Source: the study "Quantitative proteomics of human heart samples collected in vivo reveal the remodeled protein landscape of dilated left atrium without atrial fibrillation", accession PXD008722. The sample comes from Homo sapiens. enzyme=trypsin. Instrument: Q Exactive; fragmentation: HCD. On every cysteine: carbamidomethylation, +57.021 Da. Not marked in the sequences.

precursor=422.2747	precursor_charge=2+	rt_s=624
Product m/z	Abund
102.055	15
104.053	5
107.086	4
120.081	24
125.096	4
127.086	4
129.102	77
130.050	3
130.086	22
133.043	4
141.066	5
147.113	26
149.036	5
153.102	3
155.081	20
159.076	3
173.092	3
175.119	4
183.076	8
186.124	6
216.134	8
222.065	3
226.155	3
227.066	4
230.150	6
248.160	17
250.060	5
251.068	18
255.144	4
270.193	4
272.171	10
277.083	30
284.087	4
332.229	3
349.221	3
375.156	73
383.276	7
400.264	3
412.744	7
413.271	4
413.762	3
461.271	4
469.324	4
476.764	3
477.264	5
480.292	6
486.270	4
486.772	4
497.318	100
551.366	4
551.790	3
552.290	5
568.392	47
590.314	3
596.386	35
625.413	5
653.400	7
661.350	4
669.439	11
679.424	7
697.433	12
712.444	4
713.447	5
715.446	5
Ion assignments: 147.113 y_1 +K | 248.160 y_2 +T | 461.271 y_4 +NV | 270.193 b_2 +RI | 383.276 b_3 +L | 497.318 b_4 +N | 596.386 b_5 +V | 697.433 b_6 +T | 349.221 b_6²⁺ | 129.102 y_1-H2O | 130.086 y_1-NH3 | 230.150 y_2-H2O | 480.292 b_4-NH3 | 679.424 b_6-H2O | 469.324 a_4 | 568.392 a_5 | 669.439 a_6 | 413.271 p-H2O²⁺ | 413.762 p-NH3²⁺
Top candidate: RILNVTK, tentative; RIINVTK, tentative
Leucine and isoleucine cannot be told apart here.
Observed mass: 842.535 Da